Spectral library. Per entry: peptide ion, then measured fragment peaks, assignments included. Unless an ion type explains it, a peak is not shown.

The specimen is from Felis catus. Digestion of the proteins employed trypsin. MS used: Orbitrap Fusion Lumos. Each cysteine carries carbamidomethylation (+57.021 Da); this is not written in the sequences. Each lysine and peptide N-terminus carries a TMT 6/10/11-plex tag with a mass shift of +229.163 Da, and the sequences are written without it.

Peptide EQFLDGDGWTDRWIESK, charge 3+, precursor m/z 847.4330
120.080 9 imm(F)
159.091 26 imm(W)
230.170 100 cleaved tag
331.218 18 a1
359.213 44 b1
376.276 30 y1
459.276 11 a2
463.308 38 y2
487.271 39 b2
515.796 10 y6-NH3++
524.311 55 y6++
574.338 10 y3-H2O
592.350 45 y3
606.343 12 a3
634.339 32 b3
705.434 21 y4
747.424 25 b4
753.898 74 y10++
825.393 8 b12++
825.893 15 b12++ isotope
839.922 40 y12++
841.760 15 precursor-NH3+++
842.096 31 precursor-NH3+++ isotope
862.450 83 b5
891.511 33 y5
897.434 9 y13++
897.936 18 y13++ isotope
1034.496 47 b7
1035.501 56 b7 isotope
1091.520 14 b8
1277.602 10 b9
1493.670 8 b11
1494.684 9 b11 isotope
Estimated confidence: very high

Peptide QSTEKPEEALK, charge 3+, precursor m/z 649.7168
230.169 100 cleaved tag
330.234 13 a1
358.228 25 b1
376.275 41 y1
489.359 10 y2
516.808 22 b5++
560.396 17 y3
629.855 9 b7++
636.898 17 y7++
675.351 14 b4
689.438 13 y4
694.377 17 b8++
729.900 14 b9++
730.396 17 b9++ isotope
786.436 14 b10++
795.455 32 y10++
915.532 54 y6
Estimated confidence: very high

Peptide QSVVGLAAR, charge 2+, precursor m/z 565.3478
112.087 7 imm(R-NH3)
158.092 20 y1-NH3
175.118 73 y1
229.129 19 y2-NH3
230.170 68 cleaved tag
242.149 4 int GLA
246.155 6 y2
300.166 16 y3-NH3
317.193 7 y3
330.233 29 a1
343.197 7 int SVVG
358.228 71 b1
470.271 8 y5-NH3
487.298 9 y5
556.342 22 precursor-H2O++
556.834 39 precursor-NH3++
625.386 10 b4-H2O
643.396 33 b4
772.465 100 y8
785.506 9 a6
795.490 16 b6-H2O
813.501 62 b6
856.539 4 a7
884.537 61 b7
955.568 32 b8
Estimated confidence: very high

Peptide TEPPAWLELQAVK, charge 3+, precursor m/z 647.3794
102.055 9 imm(E)
159.091 44 imm(W)
230.170 46 cleaved tag
242.149 8 int LQ
243.134 16 int LE
376.275 84 y1
442.248 9 b2-H2O
460.260 37 b2
475.343 60 y2
546.380 64 y3
557.313 12 b3
657.411 16 y4-NH3
674.438 27 y4
697.402 7 a5
725.401 100 b5
787.524 18 y5
883.489 13 a6
911.480 82 b6
916.563 12 y6
1024.563 20 b7
1153.612 17 b8
Estimated confidence: very high

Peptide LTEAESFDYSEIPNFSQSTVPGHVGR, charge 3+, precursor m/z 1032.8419
102.054 4 imm(E)
120.080 18 imm(F)
136.075 33 imm(Y)
175.118 4 y1
207.112 4 int SF-CO
212.102 25 int PN
217.081 4 int ES
230.169 10 cleaved tag
232.140 7 y2
233.091 5 int YS-H2O
235.106 6 int SF
251.101 10 int YS
263.102 6 int FD
292.140 5 int PGH
311.674 4 y6++
343.253 9 b1
350.134 13 int SFD
359.170 12 int PNF
391.208 10 int VPGH
444.301 6 b2
446.203 5 int PNFS
525.288 4 y5
573.344 17 b3
574.260 5 int PNFSQ
605.313 10 y6-NH3
622.340 100 y6
644.380 21 b4
721.409 9 y7
741.875 6 y14++
745.428 5 a5
773.423 49 b5
822.457 14 y8
832.455 4 a6
842.443 19 b6-H2O
860.455 35 b6
909.489 25 y9
989.513 13 b7-H2O
1007.524 18 b7
1020.525 4 y10-NH3
1037.543 16 y10
1104.537 5 b8-H2O
1122.549 90 b8
1124.579 33 y11
1271.651 15 y12
1285.612 14 b9
1354.632 7 b10-H2O
1372.648 10 b10
1385.688 8 y13
1465.714 6 y14-NH3
1482.740 84 y14
1501.685 31 b11
1614.773 13 b12
Estimated confidence: very high